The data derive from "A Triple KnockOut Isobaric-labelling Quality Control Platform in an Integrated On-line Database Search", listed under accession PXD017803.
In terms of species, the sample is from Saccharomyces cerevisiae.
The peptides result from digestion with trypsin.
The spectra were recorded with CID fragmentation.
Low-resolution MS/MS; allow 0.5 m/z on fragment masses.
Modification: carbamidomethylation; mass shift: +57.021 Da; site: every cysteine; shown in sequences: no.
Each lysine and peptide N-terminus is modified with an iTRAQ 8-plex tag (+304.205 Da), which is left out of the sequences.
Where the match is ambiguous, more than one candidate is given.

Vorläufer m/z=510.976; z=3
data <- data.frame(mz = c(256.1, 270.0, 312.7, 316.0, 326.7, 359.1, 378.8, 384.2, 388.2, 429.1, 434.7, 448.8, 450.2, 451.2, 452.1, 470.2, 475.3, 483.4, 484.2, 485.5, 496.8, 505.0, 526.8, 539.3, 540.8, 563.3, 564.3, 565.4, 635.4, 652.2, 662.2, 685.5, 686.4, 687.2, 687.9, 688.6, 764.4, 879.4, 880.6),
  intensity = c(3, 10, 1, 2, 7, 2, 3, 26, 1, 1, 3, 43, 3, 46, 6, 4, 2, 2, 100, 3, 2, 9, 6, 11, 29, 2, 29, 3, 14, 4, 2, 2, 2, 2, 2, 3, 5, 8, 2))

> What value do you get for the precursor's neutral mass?
1529.906 Da. Working: subtract the proton mass 1.00728 from the m/z, then multiply by 3.

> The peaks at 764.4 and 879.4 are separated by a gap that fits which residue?
It works out to 115.0, which fits aspartate (D) (residue mass 115.0).

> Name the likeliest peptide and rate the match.
1) PHIDEALK [90%]

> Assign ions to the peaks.
270.0 b2^2, 326.7 b3^2, 384.2 b4^2, 448.8 b5^2, 451.2 y1, 452.1 y1 13C, 484.2 b6^2, 505.0 parent-H2O^3, 539.3 b2, 540.8 b7^2, 564.3 y2, 635.4 y3, 652.2 b3, 764.4 y4, 879.4 y5, 880.6 y5 13C

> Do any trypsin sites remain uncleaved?
No missed cleavages.

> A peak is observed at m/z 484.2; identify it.
The peak at m/z 484.2 is the ion b6^2, which here means the first 6 residues (PHIDEA), charge 2+.

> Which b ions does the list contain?
b2, b3, b4, b5, b6 and b7.

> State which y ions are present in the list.
y1, y2, y3, y4 and y5.